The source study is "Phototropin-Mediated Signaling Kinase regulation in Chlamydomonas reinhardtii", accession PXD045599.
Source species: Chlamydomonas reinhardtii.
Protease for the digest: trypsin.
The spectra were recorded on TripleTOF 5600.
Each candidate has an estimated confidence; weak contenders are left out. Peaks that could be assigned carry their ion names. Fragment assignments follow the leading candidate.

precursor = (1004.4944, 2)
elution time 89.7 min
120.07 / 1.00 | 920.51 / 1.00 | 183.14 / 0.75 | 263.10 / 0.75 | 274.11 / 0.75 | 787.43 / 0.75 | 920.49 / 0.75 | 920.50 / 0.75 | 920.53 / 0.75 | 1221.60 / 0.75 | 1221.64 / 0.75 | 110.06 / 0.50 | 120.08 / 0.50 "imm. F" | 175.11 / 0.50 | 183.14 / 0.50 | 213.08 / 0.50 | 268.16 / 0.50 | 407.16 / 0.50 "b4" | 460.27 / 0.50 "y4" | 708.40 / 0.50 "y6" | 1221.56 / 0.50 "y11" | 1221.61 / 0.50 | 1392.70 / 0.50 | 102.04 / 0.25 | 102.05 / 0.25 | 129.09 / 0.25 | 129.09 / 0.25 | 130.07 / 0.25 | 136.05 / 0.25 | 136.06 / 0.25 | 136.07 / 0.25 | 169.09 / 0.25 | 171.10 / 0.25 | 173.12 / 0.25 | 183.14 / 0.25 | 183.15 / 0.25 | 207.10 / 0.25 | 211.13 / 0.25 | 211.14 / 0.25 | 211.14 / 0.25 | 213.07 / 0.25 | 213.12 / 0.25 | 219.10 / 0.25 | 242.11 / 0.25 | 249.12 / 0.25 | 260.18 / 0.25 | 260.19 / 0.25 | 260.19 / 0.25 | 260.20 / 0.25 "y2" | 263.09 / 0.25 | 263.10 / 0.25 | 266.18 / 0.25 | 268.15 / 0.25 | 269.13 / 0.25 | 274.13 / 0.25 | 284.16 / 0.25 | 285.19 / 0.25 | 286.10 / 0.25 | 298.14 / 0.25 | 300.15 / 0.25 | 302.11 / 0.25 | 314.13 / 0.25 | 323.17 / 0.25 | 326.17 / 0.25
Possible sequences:
  GSFDPLGLADDPDTFAELK (prob. 0.70)
Measured neutral mass: 2006.974 Da